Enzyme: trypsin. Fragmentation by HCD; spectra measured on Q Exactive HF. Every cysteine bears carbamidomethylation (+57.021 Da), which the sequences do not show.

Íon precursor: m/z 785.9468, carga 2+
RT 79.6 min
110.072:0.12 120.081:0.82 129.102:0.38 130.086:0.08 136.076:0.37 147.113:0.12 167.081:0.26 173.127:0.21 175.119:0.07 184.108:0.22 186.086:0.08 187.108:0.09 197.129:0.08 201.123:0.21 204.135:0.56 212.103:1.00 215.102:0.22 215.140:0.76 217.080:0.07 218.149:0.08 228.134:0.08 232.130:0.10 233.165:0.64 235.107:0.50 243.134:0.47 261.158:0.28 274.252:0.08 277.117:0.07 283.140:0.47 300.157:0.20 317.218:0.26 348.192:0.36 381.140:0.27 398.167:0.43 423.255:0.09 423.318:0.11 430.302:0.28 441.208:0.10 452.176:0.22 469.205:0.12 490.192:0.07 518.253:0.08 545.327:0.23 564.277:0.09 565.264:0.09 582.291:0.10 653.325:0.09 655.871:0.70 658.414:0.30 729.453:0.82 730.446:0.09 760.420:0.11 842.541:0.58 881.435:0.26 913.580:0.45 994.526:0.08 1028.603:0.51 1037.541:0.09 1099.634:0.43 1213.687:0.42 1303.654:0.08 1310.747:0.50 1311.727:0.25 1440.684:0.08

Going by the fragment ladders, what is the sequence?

Precursor record: m/z 785.9468 | charge 2+ | neutral mass 1569.879 Da.

y series, read from the C-terminus, beginning at water plus a proton (19.018):
y1 147.113: +128.095 = K
y2 204.135: +57.022 = G
y3 317.218: +113.083 = L/I
y4 430.302: +113.084 = L/I
y5 545.327: +115.025 = D
y6 658.414: +113.087 = L/I
y7 729.453: +71.039 = A
y8 842.541: +113.088 = L/I
y9 913.580: +71.039 = A
y10 1028.603: +115.023 = D
y11 1099.634: +71.031 = A
y12 1213.687: +114.053 = N
y13 1310.747: +97.060 = P
From the last y ion to the intact peptide (MH+): 260.14 = a gap that fits F + L/I, or L/I + M(+15.99) (order open)

From these steps alone: <260.14>PNADALALDLLGK. Mass does not tell L from I, so L stands for either.

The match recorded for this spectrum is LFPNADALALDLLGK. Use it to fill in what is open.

260.14: LF, 260.152 by calculation
Total: 1569.877 Da calculated, 1569.879 Da from the precursor.

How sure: 99%
Assignments: immonium F = 120.08, y1-H2O = 129.10, y1-NH3 = 130.09, y1 = 147.11, PN-CO internal = 184.11, NA internal = 186.09, y2-NH3 = 187.11, y2 = 204.14, PN internal = 212.10, a2 = 233.17, b2 = 261.16, PNA internal = 283.14, DAL internal = 300.16, y3 = 317.22, PNAD internal = 398.17, y4 = 430.30, PNADA internal = 469.21, y5 = 545.33, PNADAL internal = 582.29, y13++ = 655.87, y6 = 658.41, y7 = 729.45, y8 = 842.54, y9 = 913.58, y10 = 1028.60, y11 = 1099.63, y12 = 1213.69, y13 = 1310.75